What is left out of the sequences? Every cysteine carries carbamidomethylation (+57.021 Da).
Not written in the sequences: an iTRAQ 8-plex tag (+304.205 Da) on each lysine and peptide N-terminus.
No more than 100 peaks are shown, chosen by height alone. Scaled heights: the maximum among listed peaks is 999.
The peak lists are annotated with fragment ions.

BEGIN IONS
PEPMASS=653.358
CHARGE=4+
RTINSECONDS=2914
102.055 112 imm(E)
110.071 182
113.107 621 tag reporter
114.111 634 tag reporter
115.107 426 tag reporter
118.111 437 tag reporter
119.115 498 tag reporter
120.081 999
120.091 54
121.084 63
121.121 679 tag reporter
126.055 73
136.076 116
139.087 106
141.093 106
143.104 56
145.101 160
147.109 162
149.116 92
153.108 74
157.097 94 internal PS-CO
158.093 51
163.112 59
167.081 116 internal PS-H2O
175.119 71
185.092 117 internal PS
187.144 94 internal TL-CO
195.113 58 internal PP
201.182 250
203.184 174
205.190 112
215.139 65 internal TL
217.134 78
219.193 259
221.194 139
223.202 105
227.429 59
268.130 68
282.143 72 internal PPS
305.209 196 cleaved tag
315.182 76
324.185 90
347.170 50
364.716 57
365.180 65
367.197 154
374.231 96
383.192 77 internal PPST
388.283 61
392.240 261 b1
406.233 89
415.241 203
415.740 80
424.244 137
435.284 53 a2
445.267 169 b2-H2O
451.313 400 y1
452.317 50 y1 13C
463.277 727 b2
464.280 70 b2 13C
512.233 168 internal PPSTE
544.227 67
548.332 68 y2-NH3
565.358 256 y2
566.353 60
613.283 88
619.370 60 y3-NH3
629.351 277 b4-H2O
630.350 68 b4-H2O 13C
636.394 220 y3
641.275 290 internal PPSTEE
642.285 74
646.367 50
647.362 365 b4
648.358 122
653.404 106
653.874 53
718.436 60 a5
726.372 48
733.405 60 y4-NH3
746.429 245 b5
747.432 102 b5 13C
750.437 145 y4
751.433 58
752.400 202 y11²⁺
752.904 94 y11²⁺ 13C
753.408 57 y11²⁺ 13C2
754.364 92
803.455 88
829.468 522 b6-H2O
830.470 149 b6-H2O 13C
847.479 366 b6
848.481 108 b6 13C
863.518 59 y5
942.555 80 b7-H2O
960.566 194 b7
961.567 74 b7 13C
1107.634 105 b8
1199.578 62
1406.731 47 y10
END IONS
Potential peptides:
  SAPSVTLFPPSTEELNANK (confidence 99%)
Chemical formula: C102[13C]14H188N28[15N]2O37; Monoisotopic mass: 2609.4162 Da; Bonds covered: 13 of 18; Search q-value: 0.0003

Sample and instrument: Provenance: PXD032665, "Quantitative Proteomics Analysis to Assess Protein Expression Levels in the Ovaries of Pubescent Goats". The sample comes from Capra hircus. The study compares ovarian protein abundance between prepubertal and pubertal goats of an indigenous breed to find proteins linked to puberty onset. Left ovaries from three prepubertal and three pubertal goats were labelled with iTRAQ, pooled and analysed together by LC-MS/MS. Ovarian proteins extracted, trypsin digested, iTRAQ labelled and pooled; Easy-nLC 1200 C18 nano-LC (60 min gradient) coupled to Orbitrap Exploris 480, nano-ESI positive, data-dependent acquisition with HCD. Conditions of this sample: strain: Anhui white goat; material: ovary; itraq mix: prepubertal and pubertal ovaries. Proteins were cut into peptides with trypsin.